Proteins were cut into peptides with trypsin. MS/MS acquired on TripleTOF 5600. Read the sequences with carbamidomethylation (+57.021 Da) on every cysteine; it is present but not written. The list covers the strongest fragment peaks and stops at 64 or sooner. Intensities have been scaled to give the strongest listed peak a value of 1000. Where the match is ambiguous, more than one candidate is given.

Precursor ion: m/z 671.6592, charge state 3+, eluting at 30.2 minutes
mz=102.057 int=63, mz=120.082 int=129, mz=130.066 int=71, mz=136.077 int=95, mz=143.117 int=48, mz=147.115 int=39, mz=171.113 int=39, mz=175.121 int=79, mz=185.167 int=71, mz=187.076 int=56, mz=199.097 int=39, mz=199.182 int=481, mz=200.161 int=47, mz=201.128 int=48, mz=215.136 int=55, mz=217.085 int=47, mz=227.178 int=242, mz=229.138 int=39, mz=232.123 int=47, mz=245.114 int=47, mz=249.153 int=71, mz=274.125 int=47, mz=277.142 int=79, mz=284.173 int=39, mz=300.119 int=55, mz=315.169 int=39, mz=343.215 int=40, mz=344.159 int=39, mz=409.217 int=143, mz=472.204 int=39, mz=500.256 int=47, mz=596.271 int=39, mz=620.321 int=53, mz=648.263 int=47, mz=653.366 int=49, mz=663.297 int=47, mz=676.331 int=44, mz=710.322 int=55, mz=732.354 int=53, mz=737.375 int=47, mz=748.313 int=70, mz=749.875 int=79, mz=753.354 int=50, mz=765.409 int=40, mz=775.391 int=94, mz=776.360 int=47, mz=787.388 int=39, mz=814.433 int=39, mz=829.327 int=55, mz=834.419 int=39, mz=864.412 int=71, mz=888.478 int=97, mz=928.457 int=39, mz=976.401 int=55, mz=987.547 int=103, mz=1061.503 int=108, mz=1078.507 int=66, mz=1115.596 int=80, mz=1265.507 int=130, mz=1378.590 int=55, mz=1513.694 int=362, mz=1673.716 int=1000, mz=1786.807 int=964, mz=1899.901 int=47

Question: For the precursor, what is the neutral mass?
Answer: The calculation (m/z − 1.00728) × 3 returns 2011.956 Da.

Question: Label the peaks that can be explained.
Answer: y1 175.121; y3 409.217; y5 710.322; y8 1078.507; y13 1513.694; y14 1673.716; y15 1786.807; y15 3+ 596.271; y16 1899.901; b2 227.178; y8-NH3 1061.503; a2 199.182; internal IC 274.125; immonium Y 136.077

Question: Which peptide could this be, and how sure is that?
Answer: LIICGGSAYPRDWDYAR
Match confidence: 99%